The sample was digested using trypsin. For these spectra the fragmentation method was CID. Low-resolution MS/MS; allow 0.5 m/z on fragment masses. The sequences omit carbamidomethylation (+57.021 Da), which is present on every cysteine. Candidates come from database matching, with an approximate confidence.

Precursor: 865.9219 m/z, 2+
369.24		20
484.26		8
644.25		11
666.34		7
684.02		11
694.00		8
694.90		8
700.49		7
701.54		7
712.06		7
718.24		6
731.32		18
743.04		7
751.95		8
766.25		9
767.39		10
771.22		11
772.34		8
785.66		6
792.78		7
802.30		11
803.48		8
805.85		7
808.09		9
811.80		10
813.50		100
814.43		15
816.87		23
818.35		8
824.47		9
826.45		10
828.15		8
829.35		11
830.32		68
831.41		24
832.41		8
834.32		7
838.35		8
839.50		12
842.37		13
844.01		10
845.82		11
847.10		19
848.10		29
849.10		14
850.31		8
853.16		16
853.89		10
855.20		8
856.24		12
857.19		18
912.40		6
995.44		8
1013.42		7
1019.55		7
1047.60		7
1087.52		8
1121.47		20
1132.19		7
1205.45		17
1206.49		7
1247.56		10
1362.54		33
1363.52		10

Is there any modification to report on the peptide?
No, none.

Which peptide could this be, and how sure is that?
EVLLAGEDWAYDPPR - 0.99

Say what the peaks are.
mz,ion
1362.54,b(12)
369.24,y(3)
857.19,precursor-H2O++
1205.45,y(10)
1363.52,b(12) isotope
1247.56,b(11)
484.26,y(4)
751.95,y(13)++
995.44,b(9)-H2O
1206.49,y(10) isotope
1013.42,b(9)
1019.55,y(8)
718.24,y(6)

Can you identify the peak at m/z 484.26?
Peak m/z 484.26 -> y(4): the last 4 residues (DPPR), charge 1+.

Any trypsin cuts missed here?
No.

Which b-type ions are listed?
b9, b11 and b12.